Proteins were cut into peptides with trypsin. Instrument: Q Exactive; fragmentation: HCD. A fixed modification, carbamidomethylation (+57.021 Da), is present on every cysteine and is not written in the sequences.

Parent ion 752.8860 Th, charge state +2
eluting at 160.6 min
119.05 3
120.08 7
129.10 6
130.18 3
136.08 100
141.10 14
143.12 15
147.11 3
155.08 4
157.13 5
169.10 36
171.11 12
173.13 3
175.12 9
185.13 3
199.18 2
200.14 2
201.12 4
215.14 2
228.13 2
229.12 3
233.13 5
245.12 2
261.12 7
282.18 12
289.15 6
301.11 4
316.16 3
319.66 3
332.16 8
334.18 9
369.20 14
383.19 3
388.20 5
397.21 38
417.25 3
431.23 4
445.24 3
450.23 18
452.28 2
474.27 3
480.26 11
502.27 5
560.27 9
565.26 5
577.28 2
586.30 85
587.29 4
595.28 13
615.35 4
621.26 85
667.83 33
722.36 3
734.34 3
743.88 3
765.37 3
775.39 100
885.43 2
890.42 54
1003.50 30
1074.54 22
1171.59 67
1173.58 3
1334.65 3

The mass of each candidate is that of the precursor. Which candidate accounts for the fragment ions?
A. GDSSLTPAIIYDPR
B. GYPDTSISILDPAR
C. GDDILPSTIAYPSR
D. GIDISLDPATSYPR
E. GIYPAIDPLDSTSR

E, i.e. GIYPAIDPLDSTSR. Matches (b and y ions) = 1 for A, 3 for B, 1 for C, 4 for D and 17 for E.

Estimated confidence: 99%
Fragment matches: imm(Y) (136.08) | internal PA-CO (141.10) | a(2) (143.12) | internal AI-CO (157.13) | internal PA (169.10) | b(2) (171.11) | y(1) (175.12) | internal AI (185.13) | internal ID-CO (201.12) | internal ID (229.12) | internal YP-CO (233.13) | y(2)-NH3 (245.12) | internal YP (261.12) | internal PAI (282.18) | b(3)-H2O (316.16) | internal YPA (332.16) | b(3) (334.18) | y(7)++ (388.20) | internal PAID (397.21) | b(4) (431.23) | internal IYPA (445.24) | y(4) (450.23) | a(5) (474.27) | b(5) (502.27) | y(5) (565.26) | y(11)++ (586.30) | b(6) (615.35) | y(12)++ (667.83) | precursor-H2O++ (743.88) | y(7) (775.39) | y(8) (890.42) | y(9) (1003.50) | y(10) (1074.54) | y(11) (1171.59) | y(12) (1334.65)